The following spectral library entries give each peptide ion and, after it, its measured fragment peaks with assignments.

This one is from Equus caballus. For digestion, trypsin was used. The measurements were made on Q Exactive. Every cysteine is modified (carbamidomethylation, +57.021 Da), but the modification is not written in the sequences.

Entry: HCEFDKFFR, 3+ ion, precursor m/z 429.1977
130.087,3; 133.043,4 [immonium C(cam)]; 136.076,5; 140.082,6; 147.113,3;
149.045,9; 154.086,4; 155.093,14; 158.093,11 [y1-NH3]; 159.090,3;
167.056,17; 169.097,3; 175.119,44 [y1]; 183.149,14; 187.144,4;
190.098,5; 199.054,4; 199.071,3; 201.124,3; 203.103,10;
203.139,5; 207.088,3; 209.092,4; 211.144,22; 225.043,5;
226.119,13; 231.150,3; 244.129,3; 255.145,34; 256.149,40;
262.086,10; 267.149,9; 270.101,3 [a2]; 272.172,5; 273.175,6;
281.070,4; 290.080,12; 295.144,3; 298.097,30 [b2]; 300.191,5;
305.161,10 [y2-NH3]; 311.938,9; 316.187,8; 318.120,14; 322.187,27 [y2];
330.213,3; 341.017,6; 342.997,6; 359.028,100; 373.209,3;
409.129,19 [b3-H2O]; 410.259,3; 427.139,13 [b3]; 434.218,3; 437.150,3 [int. CEF];
452.229,3 [y3-NH3]; 469.256,48 [y3]; 546.213,3 [a4]; 574.208,3 [b4]; 597.351,14 [y4];
643.386,3; 689.234,5 [b5]; 712.377,8 [y5]; 859.447,5 [y6]
Est. probability: 99%

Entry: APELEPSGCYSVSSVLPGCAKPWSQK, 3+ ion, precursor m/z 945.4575
133.043,4 [immonium C(cam)]; 136.076,17 [immonium Y]; 138.055,7; 141.102,16 [a2]; 147.113,6 [y1];
159.113,7 [int. SV-CO]; 169.097,21 [b2]; 187.108,7 [int. SV]; 197.129,4; 199.108,9 [int. PE-CO];
215.139,4 [int. EL-CO]; 225.123,5 [int. EL-H2O]; 227.103,32 [int. PE]; 233.092,5; 243.134,10 [int. EL];
256.130,11 [int. SVS-H2O]; 258.145,5 [y2-NH3]; 274.140,5 [int. SVS]; 280.129,9 [b3-H2O]; 284.139,8 [int. PW];
287.117,4; 295.140,8; 298.140,33 [b3]; 314.171,5; 315.112,14 [int. PGC];
340.187,16 [int. PEL]; 362.204,16 [y3]; 383.229,10 [a4]; 386.149,21 [int. PGCA]; 402.144,9 [int. PSGC];
411.224,16 [b4]; 469.230,15 [int. PELE]; 499.231,6 [int. PWSQ]; 512.272,12 [a5]; 514.244,25 [int. PGCAK];
537.213,4; 540.267,38 [b5]; 548.282,4 [y4]; 565.208,10 [int. PSGCY]; 627.326,16 [y5-H2O];
634.229,10; 645.336,80 [y5]; 652.239,9 [int. PSGCYS]; 733.299,9; 751.311,5;
773.431,9 [y6]; 797.377,8; 820.328,5; 838.340,5; 844.468,7 [y7];
884.409,6; 889.350,5; 941.404,12 [b9]; 1012.469,8; 1030.479,5;
1061.524,9 [y9]; 1104.469,8 [b10]; 1158.573,100 [y10]; 1173.488,20 [b11-H2O]; 1191.499,11 [b11];
1222.635,7; 1271.656,19 [y11]; 1446.620,7 [b14-H2O]; 1544.790,9 [y14]
Est. probability: 99%

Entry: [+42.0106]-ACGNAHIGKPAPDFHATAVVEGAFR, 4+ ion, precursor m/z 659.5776
130.065,7; 130.087,7; 133.043,48 [immonium C(cam)]; 136.076,78; 141.102,9;
143.118,7; 147.113,10; 159.092,13; 169.097,8; 175.119,22 [y1];
181.097,5; 183.077,8; 186.124,7; 201.124,6; 209.092,6;
209.104,13; 213.087,7; 217.134,12; 223.156,5; 226.119,5;
226.155,6; 240.098,5; 244.166,19; 245.128,13; 251.150,5;
258.145,5; 274.086,7 [b2]; 285.135,12; 299.139,5; 305.161,6 [y2-NH3];
316.224,6; 319.129,27; 322.188,10 [y2]; 323.209,7; 327.132,5 [b6 2+];
332.103,7 [int. CGN]; 341.218,100; 352.172,5; 380.168,11 [int. GNAH]; 409.231,5;
416.182,10; 429.307,5; 433.220,5 [y4-NH3]; 450.246,31 [y4]; 469.220,7;
488.287,47; 493.252,10; 538.218,6; 540.199,9; 579.289,25 [y5];
583.295,13; 589.246,6; 653.238,14 [b6]; 678.359,29 [y6]; 730.366,6;
775.325,5; 777.429,13 [y7]; 781.365,5; 827.417,13; 839.322,6;
848.461,15 [y8]; 949.511,27 [y9]; 1020.548,26 [y10]; 1157.611,5 [y11]
Est. probability: 99%

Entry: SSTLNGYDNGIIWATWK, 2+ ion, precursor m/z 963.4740
130.065,8; 130.086,13 [y1-NH3]; 132.081,6; 136.076,27 [immonium Y]; 138.055,12;
147.113,24 [y1]; 157.061,14 [b2-H2O]; 159.092,42 [immonium W]; 169.134,9; 171.077,8;
172.072,11 [int. NG]; 187.144,28 [int. TL-CO]; 197.129,11 [int. TL-H2O]; 212.103,7; 215.139,15 [int. TL];
228.135,9 [int. LN]; 240.098,50; 258.109,100 [b3-H2O]; 276.119,30 [b3]; 285.156,12 [int. LNG];
287.099,9 [int. DNG]; 288.134,11 [int. TW]; 288.171,8; 299.061,8; 300.171,8 [int. IW];
303.954,5; 316.166,10 [y2-NH3]; 333.192,44 [y2]; 341.161,13 [int. WAT-H2O]; 359.171,11 [int. WAT];
371.192,12 [b4-H2O]; 434.240,40 [y3]; 486.220,8 [b5-NH3]; 487.267,9 [y4-H2O]; 505.278,44 [y4];
604.200,9; 691.356,59 [y5]; 804.439,31 [y6]; 934.343,8; 974.547,8 [y8];
1088.589,8 [y9]; 1203.616,15 [y10]; 1423.692,10 [y12]; 1537.737,9 [y13]
Est. probability: 99%

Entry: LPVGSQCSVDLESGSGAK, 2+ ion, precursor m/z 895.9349
130.087,48 [y1-NH3]; 144.066,12; 147.113,52 [y1]; 169.134,100 [int. PV-CO]; 175.119,78;
183.150,70 [a2]; 197.129,43 [int. PV]; 201.124,25 [y2-NH3]; 211.145,97 [b2]; 229.118,22 [int. DL];
254.151,40 [int. PVG]; 273.120,19 [int. GSQ]; 290.146,63; 362.204,26 [y4]; 419.225,34 [y5];
444.187,37; 506.258,66 [y6]; 531.221,21; 635.300,30 [y7]; 716.419,30;
748.382,38 [y8]; 840.388,26; 863.410,47 [y9]; 1049.509,34 [y11]; 1209.537,26 [y12];
1481.648,41 [y15]
Est. probability: 99%

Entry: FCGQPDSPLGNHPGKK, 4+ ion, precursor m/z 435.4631
130.065,10; 130.086,33 [y1-NH3]; 133.043,8 [immonium C(cam)]; 136.076,17; 147.113,32 [y1];
157.097,24; 165.102,82; 167.082,12; 169.061,8; 175.119,25;
183.149,54; 185.092,31; 186.087,9; 186.124,23; 191.118,10;
201.123,6; 209.092,7; 211.144,13; 213.087,51; 217.097,10;
218.059,10; 235.086,12; 235.119,10; 254.113,14; 266.077,7;
274.118,26; 275.208,11 [y2]; 280.112,19 [a2]; 280.165,12; 282.108,19 [int. PDS-H2O];
283.103,8; 283.176,47 [int. PGK]; 291.080,20; 291.120,13; 292.104,7;
300.119,22 [int. PDS]; 301.187,10; 308.106,86 [b2]; 309.131,15 [int. GNH]; 332.229,12 [y3];
338.182,26; 346.118,27 [int. CGQ]; 365.127,21 [b3]; 382.154,41; 382.208,8 [int. PLGN];
394.220,15; 411.271,11 [y4-H2O]; 422.215,12 [int. LGNH]; 429.282,100 [y4]; 459.133,13;
465.191,8 [a4]; 491.272,9; 493.186,48 [b4]; 519.267,15 [int. PLGNH]; 534.231,19;
545.217,13; 548.332,7; 566.342,10 [y5]; 591.301,10; 701.325,13;
704.384,9; 737.406,55 [y7]; 850.490,34 [y8]; 947.543,19 [y9]
Est. probability: 99%